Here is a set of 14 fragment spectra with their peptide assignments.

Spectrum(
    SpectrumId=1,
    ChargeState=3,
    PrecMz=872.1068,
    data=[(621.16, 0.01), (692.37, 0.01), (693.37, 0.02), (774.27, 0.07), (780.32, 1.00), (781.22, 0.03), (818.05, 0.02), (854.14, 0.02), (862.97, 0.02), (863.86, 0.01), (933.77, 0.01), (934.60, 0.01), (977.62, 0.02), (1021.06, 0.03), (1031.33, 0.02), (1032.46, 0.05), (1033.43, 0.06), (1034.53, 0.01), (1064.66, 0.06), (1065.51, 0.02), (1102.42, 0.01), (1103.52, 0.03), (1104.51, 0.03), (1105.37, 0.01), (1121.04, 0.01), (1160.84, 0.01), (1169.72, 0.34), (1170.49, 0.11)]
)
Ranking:
1. YLPLSSSGEDLYKNTQDGILLC[Carbamidomethyl]K, 0.90
Calculated mass: 2613.2996 Da
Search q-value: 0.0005
Ions assigned:
780.32 y21+++
1021.06 y18++
1031.33 b10-H2O
1064.66 y19++
1169.72 y21++

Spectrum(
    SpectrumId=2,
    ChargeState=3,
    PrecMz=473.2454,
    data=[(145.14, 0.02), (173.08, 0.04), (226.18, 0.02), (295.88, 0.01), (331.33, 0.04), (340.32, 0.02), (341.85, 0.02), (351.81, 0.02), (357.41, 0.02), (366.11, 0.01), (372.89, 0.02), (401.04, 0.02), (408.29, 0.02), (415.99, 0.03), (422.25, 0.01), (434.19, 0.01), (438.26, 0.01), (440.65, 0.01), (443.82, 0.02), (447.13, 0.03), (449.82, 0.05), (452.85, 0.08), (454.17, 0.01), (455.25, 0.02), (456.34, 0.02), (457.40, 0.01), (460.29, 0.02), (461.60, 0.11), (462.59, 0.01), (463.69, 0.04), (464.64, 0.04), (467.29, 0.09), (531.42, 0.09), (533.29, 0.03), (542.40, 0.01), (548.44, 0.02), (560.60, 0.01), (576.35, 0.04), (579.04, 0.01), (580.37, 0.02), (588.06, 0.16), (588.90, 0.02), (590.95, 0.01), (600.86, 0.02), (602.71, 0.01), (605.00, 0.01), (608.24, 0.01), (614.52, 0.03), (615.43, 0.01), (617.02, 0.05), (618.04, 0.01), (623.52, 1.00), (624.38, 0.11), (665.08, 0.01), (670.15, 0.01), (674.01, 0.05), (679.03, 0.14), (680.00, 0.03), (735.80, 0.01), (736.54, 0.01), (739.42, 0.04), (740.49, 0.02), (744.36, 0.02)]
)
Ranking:
1. ATALNHAGPFSGFK, 0.99
Calculated mass: 1416.7150 Da
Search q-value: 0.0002
Ions assigned:
173.08 b2
340.32 b7++
408.29 b9-H2O++
467.29 prec-H2O+++
531.42 y10++
588.06 y11++
623.52 y12++
674.01 y13++
739.42 y7
740.49 y7 M+1

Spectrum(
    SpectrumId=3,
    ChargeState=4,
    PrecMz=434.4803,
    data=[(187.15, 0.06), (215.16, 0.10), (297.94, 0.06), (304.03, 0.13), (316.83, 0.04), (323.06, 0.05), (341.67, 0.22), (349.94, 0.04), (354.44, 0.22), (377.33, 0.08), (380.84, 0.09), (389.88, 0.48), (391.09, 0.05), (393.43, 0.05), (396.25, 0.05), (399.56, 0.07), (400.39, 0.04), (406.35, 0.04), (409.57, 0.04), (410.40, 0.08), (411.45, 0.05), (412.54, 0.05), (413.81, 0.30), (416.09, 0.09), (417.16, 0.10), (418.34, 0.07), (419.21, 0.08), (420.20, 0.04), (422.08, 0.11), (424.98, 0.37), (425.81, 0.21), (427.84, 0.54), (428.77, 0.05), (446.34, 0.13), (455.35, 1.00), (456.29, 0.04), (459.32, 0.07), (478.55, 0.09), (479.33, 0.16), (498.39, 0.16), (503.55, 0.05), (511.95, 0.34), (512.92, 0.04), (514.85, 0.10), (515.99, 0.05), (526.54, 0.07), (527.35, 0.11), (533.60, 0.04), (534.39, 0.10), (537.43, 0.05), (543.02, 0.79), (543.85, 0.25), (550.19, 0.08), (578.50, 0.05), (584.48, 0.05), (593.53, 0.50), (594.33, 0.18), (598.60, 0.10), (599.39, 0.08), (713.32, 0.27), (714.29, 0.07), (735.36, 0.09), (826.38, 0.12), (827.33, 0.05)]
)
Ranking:
1. LEYSGYLMAGRPIHK, 0.99
Calculated mass: 1733.8923 Da
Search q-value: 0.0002
Ions assigned:
215.16 a2
304.03 y8+++
341.67 y9+++
354.44 y6++
389.88 y7++
406.35 b3
413.81 b7++
455.35 y8++
479.33 b8++
498.39 y13+++
511.95 y9++
514.85 b9++
534.39 b10-H2O++
543.02 b10++
550.19 b5
593.53 y10++
713.32 b6
714.29 b6 M+1
826.38 b7
827.33 b7 M+1

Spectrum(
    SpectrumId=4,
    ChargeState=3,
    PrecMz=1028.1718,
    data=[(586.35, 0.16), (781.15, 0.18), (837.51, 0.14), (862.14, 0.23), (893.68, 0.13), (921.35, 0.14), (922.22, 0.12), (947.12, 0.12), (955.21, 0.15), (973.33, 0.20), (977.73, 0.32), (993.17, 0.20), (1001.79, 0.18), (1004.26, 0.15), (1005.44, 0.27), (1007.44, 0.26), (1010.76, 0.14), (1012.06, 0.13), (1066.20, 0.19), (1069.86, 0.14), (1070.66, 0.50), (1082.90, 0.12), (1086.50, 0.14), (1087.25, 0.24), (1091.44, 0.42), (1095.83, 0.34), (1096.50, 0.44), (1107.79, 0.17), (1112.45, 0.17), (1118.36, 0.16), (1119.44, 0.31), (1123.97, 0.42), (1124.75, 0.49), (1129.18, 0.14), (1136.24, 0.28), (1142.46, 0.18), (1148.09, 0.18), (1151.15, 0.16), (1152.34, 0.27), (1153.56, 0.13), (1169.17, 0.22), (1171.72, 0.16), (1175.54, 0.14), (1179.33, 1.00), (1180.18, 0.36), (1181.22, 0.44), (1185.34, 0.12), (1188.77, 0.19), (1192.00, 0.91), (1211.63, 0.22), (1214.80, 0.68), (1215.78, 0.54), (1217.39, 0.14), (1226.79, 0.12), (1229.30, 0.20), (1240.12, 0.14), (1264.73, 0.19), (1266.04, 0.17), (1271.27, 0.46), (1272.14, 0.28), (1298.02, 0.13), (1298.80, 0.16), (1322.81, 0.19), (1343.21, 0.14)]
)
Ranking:
1. LDSLLLAGQINNYC[Carbamidomethyl]HQIEEFASQSFGK, 0.90
Calculated mass: 3081.4866 Da
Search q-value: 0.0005
Ions assigned:
921.35 b16++
977.73 b17++
1086.50 y18++
1112.45 y10-NH3
1179.33 y20++
1214.80 y21++
1271.27 y22++

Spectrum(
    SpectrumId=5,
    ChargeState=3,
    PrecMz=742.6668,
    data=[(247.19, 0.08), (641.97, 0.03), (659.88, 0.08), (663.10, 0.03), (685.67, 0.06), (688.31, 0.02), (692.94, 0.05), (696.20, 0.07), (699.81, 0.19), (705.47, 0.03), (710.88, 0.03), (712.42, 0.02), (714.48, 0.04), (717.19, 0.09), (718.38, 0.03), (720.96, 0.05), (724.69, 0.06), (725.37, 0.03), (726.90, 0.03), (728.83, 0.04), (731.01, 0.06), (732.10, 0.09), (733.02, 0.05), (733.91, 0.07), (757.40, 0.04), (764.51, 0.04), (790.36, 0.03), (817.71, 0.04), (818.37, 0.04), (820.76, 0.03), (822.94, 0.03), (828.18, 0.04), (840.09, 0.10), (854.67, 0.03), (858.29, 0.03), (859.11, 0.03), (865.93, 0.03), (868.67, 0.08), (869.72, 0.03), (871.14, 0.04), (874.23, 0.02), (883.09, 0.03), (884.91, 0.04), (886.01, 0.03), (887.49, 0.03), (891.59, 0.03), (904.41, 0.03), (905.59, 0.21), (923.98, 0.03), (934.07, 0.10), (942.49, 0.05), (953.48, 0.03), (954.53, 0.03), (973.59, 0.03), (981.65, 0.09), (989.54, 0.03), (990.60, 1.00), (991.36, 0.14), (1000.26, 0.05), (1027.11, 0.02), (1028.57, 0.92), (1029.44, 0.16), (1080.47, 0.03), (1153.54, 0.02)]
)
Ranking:
1. GIGDDQLEGEEDKDDHLLPM, 0.99
Calculated mass: 2224.9794 Da
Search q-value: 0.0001
Ions assigned:
247.19 y2
699.81 y12++
725.37 y6
764.51 y13++
934.07 b17++
942.49 y16++
981.65 b18-H2O++
990.60 b18++
1028.57 y18++

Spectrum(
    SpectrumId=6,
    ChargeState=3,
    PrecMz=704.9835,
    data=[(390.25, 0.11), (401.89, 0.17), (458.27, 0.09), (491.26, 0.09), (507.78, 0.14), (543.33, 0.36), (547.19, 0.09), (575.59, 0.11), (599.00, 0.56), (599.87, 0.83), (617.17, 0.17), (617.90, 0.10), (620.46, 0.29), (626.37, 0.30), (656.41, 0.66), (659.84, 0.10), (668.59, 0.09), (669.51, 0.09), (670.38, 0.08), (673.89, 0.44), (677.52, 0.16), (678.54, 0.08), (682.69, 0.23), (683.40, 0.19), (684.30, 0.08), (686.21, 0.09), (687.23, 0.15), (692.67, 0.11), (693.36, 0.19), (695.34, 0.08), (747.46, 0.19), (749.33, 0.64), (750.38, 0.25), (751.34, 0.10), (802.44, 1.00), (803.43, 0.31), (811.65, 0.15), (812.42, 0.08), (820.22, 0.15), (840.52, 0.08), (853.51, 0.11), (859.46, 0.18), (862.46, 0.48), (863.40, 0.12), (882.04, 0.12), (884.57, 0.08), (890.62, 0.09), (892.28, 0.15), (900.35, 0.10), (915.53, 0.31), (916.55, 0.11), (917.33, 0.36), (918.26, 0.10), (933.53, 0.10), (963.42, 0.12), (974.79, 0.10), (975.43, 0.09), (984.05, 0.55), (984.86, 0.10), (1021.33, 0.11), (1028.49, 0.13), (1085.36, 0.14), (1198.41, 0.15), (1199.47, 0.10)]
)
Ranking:
1. YNRDDDIEETLEETGWK, 0.99
Calculated mass: 2111.9284 Da
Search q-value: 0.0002
Ions assigned:
390.25 y3
491.26 y4
620.46 y5
626.37 b10++
673.89 b11-H2O++
682.69 b11++
747.46 b12++
749.33 y6
750.38 y6 M+1
840.52 y14++
862.46 y7
863.40 y7 M+1
882.04 b15-H2O++
892.28 b7
963.42 y8
984.05 b16++
1021.33 b8

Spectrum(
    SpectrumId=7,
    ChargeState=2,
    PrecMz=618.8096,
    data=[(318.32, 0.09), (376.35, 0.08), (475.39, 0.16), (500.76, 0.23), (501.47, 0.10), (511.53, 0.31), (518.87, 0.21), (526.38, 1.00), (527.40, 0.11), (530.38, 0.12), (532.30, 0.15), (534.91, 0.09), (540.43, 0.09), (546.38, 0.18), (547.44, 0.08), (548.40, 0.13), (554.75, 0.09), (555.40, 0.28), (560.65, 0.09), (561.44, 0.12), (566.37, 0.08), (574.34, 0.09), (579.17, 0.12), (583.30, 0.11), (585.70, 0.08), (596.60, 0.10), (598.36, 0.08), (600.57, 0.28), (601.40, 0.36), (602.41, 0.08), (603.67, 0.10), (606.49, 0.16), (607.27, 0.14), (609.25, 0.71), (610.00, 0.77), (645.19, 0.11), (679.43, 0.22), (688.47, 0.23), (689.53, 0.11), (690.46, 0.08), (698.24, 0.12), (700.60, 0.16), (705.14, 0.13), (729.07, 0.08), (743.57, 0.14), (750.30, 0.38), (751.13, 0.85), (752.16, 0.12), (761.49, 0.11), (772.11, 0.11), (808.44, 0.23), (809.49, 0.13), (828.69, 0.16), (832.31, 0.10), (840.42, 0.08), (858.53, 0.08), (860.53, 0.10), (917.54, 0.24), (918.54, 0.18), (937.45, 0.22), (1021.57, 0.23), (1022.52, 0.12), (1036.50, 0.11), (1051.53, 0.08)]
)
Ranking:
1. LSVEEFEQQK, 0.90
Calculated mass: 1235.6034 Da
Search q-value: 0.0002
Ions assigned:
518.87 y8++
532.30 y4
610.00 prec-H2O++
679.43 y5
808.44 y6
809.49 y6 M+1
937.45 y7
1036.50 y8

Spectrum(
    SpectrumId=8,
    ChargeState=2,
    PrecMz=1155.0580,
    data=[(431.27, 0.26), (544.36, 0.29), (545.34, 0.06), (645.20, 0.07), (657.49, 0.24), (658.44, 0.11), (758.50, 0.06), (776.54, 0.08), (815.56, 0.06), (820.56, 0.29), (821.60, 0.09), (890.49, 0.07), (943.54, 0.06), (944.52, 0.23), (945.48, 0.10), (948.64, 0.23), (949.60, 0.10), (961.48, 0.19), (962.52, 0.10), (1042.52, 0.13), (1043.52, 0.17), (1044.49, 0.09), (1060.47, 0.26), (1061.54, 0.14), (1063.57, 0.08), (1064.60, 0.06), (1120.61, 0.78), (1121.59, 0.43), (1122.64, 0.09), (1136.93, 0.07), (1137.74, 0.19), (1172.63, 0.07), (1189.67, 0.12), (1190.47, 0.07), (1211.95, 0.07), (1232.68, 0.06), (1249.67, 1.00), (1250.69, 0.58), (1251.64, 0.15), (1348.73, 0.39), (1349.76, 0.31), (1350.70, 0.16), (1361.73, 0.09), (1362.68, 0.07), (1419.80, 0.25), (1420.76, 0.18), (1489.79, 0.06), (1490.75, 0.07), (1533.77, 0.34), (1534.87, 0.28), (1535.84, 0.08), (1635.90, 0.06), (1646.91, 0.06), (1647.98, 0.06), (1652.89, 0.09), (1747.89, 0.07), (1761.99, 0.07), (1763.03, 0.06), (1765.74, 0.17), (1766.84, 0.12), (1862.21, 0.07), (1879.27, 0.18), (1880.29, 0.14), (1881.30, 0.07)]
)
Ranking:
1. GFVDEDLNAVEGDQYLLQQR, 0.99
Calculated mass: 2308.0972 Da
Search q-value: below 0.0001
Ions assigned:
431.27 y3
544.36 y4
545.34 y4 M+1
645.20 b6-H2O
657.49 y5
658.44 y5 M+1
776.54 b7
820.56 y6
821.60 y6 M+1
890.49 b8
943.54 b9-H2O
944.52 b9-NH3
945.48 b9-NH3 M+1
948.64 y7
949.60 y7 M+1
961.48 b9
962.52 b9 M+1
1042.52 b10-H2O
1043.52 b10-NH3
1044.49 b10-NH3 M+1
1060.47 b10
1061.54 b10 M+1
1063.57 y8
1064.60 y8 M+1
1120.61 y9
1121.59 y9 M+1
1172.63 b11-NH3
1189.67 b11
1232.68 y10-NH3
1249.67 y10
1250.69 y10 M+1
1348.73 y11
1349.76 y11 M+1
1361.73 b13
1362.68 b13 M+1
1419.80 y12
1420.76 y12 M+1
1489.79 b14
1490.75 b14 M+1
1533.77 y13
1534.87 y13 M+1
1646.91 y14
1647.98 y14 M+1
1652.89 b15
1747.89 b16-H2O
1761.99 y15
1763.03 y15 M+1
1765.74 b16
1766.84 b16 M+1

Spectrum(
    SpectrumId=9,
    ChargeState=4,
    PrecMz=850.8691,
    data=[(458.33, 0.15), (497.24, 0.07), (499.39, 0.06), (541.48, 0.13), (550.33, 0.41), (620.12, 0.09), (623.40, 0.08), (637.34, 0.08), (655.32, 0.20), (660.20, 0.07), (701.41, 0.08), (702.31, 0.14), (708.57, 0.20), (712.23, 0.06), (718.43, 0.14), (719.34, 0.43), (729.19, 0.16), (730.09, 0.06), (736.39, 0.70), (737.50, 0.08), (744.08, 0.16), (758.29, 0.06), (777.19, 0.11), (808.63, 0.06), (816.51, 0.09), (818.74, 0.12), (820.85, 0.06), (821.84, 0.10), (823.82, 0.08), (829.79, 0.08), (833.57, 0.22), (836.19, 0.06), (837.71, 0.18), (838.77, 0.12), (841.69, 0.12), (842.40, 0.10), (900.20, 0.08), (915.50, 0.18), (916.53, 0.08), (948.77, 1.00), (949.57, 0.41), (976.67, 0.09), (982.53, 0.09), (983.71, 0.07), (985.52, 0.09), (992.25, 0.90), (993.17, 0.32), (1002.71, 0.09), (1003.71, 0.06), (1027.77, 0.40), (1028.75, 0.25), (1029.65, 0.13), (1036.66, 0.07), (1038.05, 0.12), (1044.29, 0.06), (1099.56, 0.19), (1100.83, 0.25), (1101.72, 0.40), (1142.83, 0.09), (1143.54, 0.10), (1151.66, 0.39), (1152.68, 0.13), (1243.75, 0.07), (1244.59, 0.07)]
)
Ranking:
1. KVEAAPEEEDNNPFAEDADETPSPSQEDSPR, 0.90
Calculated mass: 3399.4499 Da
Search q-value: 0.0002
Ions assigned:
458.33 y8++
499.39 b5
712.23 b13++
758.29 y14++
821.84 b15++
915.50 y8
916.53 y8 M+1
985.52 y9-NH3
1036.66 b19++
1038.05 y19++
1099.56 y10
1100.83 b20++
1151.66 b21++
1243.75 b23++

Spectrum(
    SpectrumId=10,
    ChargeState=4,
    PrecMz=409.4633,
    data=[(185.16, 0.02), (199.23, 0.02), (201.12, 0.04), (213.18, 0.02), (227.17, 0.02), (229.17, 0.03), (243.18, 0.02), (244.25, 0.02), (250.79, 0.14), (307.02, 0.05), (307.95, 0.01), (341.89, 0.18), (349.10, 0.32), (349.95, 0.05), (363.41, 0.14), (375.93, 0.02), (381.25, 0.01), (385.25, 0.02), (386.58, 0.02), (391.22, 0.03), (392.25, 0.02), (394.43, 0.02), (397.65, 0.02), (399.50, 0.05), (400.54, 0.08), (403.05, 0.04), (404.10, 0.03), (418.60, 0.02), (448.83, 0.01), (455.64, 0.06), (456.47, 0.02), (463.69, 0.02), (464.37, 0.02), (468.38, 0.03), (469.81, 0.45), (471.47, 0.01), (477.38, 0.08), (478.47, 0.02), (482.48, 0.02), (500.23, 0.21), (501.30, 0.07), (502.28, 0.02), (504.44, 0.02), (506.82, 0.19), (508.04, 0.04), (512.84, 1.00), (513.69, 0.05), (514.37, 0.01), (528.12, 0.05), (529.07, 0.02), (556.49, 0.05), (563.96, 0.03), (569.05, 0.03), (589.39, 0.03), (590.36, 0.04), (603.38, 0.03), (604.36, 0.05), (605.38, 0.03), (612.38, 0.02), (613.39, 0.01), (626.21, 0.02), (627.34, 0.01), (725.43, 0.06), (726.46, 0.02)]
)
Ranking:
1. VERPQDIDMFTKR, 0.99
Calculated mass: 1633.8246 Da
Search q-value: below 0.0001
Ions assigned:
201.12 a2
229.17 b2
341.89 y5++
363.41 b6++
469.81 y11+++
506.82 y12-H2O+++
512.84 y12+++
725.43 b6
726.46 b6 M+1

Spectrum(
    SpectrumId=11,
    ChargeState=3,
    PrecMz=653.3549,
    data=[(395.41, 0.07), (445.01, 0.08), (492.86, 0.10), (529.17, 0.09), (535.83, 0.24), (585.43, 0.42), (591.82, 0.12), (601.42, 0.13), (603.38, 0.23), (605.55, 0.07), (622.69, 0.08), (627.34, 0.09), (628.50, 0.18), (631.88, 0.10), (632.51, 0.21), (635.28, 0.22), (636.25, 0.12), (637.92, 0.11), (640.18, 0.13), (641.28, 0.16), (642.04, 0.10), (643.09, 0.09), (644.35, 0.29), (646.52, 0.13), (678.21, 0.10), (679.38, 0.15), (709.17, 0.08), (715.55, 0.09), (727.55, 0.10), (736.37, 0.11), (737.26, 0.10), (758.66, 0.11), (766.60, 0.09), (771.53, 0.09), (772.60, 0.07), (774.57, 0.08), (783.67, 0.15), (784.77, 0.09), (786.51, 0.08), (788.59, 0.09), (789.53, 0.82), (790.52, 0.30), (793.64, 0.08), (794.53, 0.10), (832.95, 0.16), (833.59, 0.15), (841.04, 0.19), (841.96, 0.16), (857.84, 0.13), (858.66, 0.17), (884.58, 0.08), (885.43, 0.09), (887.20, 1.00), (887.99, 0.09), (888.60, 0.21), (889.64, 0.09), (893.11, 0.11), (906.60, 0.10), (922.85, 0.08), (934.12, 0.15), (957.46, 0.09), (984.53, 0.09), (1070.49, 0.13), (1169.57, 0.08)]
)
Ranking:
1. NAPAPEVDYLVWPIVFK, 0.99
Calculated mass: 1957.0349 Da
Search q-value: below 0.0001
Ions assigned:
395.41 y6++
535.83 b10++
585.43 b11++ or y5-H2O
603.38 y5
679.38 b7
771.53 y6-H2O
774.57 b14-H2O++
783.67 b14++
789.53 y6
790.52 y6 M+1
832.95 b15++
887.20 y15++
888.60 y7
889.64 y7 M+1
906.60 b16++
922.85 y16++
957.46 b9
1070.49 b10
1169.57 b11

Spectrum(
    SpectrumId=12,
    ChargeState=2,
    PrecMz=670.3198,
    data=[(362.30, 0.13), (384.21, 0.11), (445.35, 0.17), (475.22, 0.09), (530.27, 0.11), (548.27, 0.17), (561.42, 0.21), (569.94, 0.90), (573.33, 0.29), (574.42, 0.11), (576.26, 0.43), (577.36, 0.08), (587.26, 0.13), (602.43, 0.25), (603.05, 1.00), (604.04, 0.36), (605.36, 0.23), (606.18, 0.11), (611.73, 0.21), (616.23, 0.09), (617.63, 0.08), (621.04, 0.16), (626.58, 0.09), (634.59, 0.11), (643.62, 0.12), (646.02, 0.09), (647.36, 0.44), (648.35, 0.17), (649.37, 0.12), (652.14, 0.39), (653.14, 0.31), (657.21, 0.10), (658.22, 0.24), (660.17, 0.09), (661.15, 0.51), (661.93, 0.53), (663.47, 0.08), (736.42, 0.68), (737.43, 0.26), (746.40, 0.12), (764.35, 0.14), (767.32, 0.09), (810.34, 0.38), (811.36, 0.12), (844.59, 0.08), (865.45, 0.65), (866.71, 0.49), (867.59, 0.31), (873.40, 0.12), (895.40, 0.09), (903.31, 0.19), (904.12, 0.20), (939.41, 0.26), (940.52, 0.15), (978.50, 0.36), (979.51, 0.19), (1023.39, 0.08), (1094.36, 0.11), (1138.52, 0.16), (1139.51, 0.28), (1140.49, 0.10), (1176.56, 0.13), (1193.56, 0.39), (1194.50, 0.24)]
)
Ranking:
1. SNC[Carbamidomethyl]LEYQQAVK, 0.99
Calculated mass: 1338.6238 Da
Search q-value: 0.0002
Ions assigned:
445.35 y4
475.22 b4
569.94 y9++
573.33 y5
574.42 y5 M+1
587.26 b5-NH3
617.63 y10-H2O++
661.15 prec-H2O++
736.42 y6
737.43 y6 M+1
767.32 b6
865.45 y7
895.40 b7
978.50 y8
979.51 y8 M+1
1023.39 b8
1094.36 b9
1138.52 y9
1176.56 b10-NH3
1193.56 b10
1194.50 b10 M+1

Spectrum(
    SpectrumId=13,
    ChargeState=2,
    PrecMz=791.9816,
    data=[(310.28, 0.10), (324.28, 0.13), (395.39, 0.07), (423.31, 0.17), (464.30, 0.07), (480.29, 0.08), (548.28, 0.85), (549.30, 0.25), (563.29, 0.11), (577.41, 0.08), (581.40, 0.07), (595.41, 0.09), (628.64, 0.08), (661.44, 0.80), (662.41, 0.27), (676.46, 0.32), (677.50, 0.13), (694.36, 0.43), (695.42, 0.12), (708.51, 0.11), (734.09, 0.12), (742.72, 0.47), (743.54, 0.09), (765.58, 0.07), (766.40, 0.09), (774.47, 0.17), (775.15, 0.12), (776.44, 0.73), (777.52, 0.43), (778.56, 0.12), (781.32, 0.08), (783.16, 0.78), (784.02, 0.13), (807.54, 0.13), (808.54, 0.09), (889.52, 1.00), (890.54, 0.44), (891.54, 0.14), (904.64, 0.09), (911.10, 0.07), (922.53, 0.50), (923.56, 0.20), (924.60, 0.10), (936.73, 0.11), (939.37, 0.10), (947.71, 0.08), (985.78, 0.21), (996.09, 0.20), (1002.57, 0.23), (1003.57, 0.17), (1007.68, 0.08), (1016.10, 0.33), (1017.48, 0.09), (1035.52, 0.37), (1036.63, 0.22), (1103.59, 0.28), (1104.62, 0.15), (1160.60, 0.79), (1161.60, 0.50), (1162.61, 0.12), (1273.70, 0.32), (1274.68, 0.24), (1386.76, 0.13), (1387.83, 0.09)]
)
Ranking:
1. VPIIGTILDLPYIR, 0.99
Calculated mass: 1581.9494 Da
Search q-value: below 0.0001
Ions assigned:
310.28 b3
395.39 a4
423.31 b4
480.29 b5
548.28 y4
549.30 y4 M+1
563.29 b6-H2O
581.40 b6
661.44 y5
662.41 y5 M+1
676.46 b7-H2O
677.50 b7-H2O M+1
694.36 b7 or y12++
742.72 y13++
776.44 y6
777.52 y6 M+1
783.16 prec-H2O++
807.54 b8
889.52 y7
890.54 y7 M+1
922.53 b9
923.56 b9 M+1
1002.57 y8
1003.57 y8 M+1
1007.68 a10
1035.52 b10
1036.63 b10 M+1
1103.59 y9
1104.62 y9 M+1
1160.60 y10
1161.60 y10 M+1
1273.70 y11
1274.68 y11 M+1
1386.76 y12
1387.83 y12 M+1

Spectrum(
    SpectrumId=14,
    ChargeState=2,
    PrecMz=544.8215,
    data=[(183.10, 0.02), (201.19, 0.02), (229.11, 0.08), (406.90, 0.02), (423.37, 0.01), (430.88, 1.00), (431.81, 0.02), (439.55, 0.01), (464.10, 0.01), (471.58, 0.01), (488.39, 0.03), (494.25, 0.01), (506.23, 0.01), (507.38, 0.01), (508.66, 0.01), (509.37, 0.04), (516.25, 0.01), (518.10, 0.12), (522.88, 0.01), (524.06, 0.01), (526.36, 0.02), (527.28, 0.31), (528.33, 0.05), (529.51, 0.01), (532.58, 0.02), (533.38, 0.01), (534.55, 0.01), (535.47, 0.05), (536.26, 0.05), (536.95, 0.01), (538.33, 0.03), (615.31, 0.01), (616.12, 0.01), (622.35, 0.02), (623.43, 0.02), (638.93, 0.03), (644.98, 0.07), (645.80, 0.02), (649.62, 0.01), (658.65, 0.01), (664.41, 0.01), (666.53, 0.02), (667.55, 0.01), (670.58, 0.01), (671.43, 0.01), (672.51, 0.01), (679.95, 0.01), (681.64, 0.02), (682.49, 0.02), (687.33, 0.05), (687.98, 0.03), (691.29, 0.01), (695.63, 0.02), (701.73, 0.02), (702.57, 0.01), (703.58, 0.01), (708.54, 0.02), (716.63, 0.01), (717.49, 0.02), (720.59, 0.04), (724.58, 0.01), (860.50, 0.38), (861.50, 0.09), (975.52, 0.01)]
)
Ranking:
1. LDPNLLLYK, 0.95
Calculated mass: 1087.6277 Da
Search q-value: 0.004
Ions assigned:
201.19 a2
229.11 b2
430.88 y7++
488.39 y8++
535.47 b5-H2O
860.50 y7
861.50 y7 M+1

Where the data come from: The sample analysed here came from Magallana gigas. Enzymatic digestion was performed using trypsin. The fragment scans are low resolution (about ±0.5 m/z).